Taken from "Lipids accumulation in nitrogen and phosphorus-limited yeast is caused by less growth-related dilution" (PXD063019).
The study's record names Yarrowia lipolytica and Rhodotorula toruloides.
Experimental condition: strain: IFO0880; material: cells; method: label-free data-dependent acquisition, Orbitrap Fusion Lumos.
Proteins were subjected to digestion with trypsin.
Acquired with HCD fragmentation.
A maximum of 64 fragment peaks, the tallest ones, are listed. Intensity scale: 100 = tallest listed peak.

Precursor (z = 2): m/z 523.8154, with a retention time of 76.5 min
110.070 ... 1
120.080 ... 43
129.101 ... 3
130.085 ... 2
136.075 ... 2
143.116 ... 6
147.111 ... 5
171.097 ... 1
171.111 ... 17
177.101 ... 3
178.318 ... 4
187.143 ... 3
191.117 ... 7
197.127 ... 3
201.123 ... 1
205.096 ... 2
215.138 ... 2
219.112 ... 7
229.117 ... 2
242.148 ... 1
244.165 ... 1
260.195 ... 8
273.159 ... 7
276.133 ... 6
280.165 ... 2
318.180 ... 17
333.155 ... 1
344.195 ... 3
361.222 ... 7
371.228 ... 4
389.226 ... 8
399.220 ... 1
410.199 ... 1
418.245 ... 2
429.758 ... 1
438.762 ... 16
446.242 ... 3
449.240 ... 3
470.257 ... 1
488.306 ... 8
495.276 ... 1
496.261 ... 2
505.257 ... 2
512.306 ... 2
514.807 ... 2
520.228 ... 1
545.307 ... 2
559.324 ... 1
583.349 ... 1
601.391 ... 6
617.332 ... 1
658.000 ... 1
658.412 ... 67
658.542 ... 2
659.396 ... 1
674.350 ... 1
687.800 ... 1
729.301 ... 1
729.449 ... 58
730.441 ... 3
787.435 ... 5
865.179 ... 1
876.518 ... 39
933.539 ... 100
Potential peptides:
1. IGFAGLVELK (confidence 0.50)
2. IGFAGLVEIK (confidence 0.50)
Mass alone cannot separate the I and L versions.
Measured neutral mass: 1045.616 Da
Peak labels, taking the likeliest candidate:
110.070 ... 1 <n/a>
120.080 ... 43 <immonium F>
129.101 ... 3 <y1-H2O>
130.085 ... 2 <y1-NH3>
136.075 ... 2 <n/a>
143.116 ... 6 <a2>
147.111 ... 5 <y1>
171.097 ... 1 <n/a>
171.111 ... 17 <b2>
177.101 ... 3 <internal-GF-CO>
178.318 ... 4 <n/a>
187.143 ... 3 <n/a>
191.117 ... 7 <internal-FA-CO>
197.127 ... 3 <n/a>
201.123 ... 1 <internal-VE-CO>
205.096 ... 2 <internal-GF>
215.138 ... 2 <n/a>
219.112 ... 7 <internal-FA>
229.117 ... 2 <internal-VE>
242.148 ... 1 <internal-AGL>
244.165 ... 1 <n/a>
260.195 ... 8 <y2>
273.159 ... 7 <n/a>
276.133 ... 6 <internal-GFA>
280.165 ... 2 <n/a>
318.180 ... 17 <b3>
333.155 ... 1 <internal-GFAG>
344.195 ... 3 <n/a>
361.222 ... 7 <n/a>
371.228 ... 4 <y3-H2O>
389.226 ... 8 <n/a>
399.220 ... 1 <internal-GLVE>
410.199 ... 1 <n/a>
418.245 ... 2 <a5>
429.758 ... 1 <y8-H2O²⁺>
438.762 ... 16 <y8²⁺>
446.242 ... 3 <b5>
449.240 ... 3 <n/a>
470.257 ... 1 <n/a>
488.306 ... 8 <y4>
495.276 ... 1 <n/a>
496.261 ... 2 <n/a>
505.257 ... 2 <n/a>
512.306 ... 2 <n/a>
514.807 ... 2 <parent-H2O²⁺>
520.228 ... 1 <n/a>
545.307 ... 2 <n/a>
559.324 ... 1 <b6>
583.349 ... 1 <n/a>
601.391 ... 6 <y5>
617.332 ... 1 <n/a>
658.000 ... 1 <n/a>
658.412 ... 67 <y6>
658.542 ... 2 <n/a>
659.396 ... 1 <n/a>
674.350 ... 1 <n/a>
687.800 ... 1 <n/a>
729.301 ... 1 <n/a>
729.449 ... 58 <y7>
730.441 ... 3 <n/a>
787.435 ... 5 <b8>
865.179 ... 1 <n/a>
876.518 ... 39 <y8>
933.539 ... 100 <y9>